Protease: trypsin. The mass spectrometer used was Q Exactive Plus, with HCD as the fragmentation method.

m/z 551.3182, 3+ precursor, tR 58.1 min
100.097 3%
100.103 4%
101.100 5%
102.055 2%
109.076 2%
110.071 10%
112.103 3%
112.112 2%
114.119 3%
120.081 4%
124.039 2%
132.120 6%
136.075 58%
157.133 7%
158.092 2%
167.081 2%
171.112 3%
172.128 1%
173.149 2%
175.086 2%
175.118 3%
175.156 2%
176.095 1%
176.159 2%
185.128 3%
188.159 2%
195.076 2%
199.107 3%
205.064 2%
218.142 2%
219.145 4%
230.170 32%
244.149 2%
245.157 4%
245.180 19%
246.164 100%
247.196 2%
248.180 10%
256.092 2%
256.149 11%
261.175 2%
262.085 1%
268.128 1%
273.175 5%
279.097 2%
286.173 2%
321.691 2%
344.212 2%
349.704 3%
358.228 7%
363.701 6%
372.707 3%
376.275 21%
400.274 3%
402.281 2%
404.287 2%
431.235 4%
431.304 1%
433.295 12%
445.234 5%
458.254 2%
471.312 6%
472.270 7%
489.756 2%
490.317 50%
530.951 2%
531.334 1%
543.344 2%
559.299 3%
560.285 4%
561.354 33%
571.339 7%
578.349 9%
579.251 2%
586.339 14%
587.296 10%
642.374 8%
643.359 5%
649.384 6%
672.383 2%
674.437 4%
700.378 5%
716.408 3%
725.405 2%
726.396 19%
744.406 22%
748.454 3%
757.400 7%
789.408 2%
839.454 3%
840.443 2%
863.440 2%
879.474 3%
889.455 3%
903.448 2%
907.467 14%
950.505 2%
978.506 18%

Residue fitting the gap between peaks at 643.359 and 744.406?
The difference is 101.047, which corresponds to threonine (T), residue mass 101.048.

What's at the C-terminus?
K = lysine.

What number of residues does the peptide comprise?
The peptide is 12 residues long.

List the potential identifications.
[TMT6plex]-QLN[Deamidated]GTYAIAGGK[TMT6plex]
Confidence in the match: 99%

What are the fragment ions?
136.075: immonium Y
490.317: y3
561.354: y4
230.170: cleaved tag
744.406: b5
376.275: y1
726.396: b5-H2O
978.506: b7
586.339: b3
907.467: b6
433.295: y2
157.133: int. AI-CO
358.228: b1
471.312: b2
643.359: b4
674.437: y5
879.474: a6
716.408: a5
889.455: b6-H2O
185.128: int. AI
543.344: y4-H2O
950.505: a7

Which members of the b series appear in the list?
b1, b2, b3, b4, b5, b6 and b7.

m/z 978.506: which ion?
For m/z 978.506, the assignment is b7: the first 7 residues (QLNGTYA), charge 1+.

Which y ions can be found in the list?
y1, y2, y3, y4 and y5.

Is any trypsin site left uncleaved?
Zero.